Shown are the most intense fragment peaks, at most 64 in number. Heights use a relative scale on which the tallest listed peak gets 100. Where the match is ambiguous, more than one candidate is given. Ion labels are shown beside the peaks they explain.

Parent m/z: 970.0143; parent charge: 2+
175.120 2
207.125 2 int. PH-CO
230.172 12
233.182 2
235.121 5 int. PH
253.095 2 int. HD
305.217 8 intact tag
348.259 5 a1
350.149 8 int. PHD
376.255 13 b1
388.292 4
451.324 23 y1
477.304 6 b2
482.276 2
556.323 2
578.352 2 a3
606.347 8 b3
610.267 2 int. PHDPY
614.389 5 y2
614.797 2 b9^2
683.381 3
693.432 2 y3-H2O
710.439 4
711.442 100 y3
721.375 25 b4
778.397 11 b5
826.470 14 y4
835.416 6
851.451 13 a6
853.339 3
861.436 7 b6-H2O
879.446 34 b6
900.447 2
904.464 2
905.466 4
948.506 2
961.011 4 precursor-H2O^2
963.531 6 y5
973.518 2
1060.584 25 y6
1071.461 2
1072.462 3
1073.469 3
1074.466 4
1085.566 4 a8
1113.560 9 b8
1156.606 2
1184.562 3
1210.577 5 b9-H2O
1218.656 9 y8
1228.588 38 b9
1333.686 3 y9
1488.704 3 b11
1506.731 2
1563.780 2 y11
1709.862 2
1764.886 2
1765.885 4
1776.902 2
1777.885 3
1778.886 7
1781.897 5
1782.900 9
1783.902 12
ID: (tmtpro)-ATEDGTPHDPYK(tmtpro)
Posterior probability: 99%
Mass error: +8.3 ppm | Bonds covered: 11 of 11 | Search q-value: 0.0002 | Observed mass: 1938.014 Da

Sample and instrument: Biological source: Mus musculus. Experimental condition: run type: fraction series; material: neocortex; fraction: basic pH fraction 42. Peptides were produced with trypsin as the protease. Acquisition: HCD on Orbitrap Exploris 480.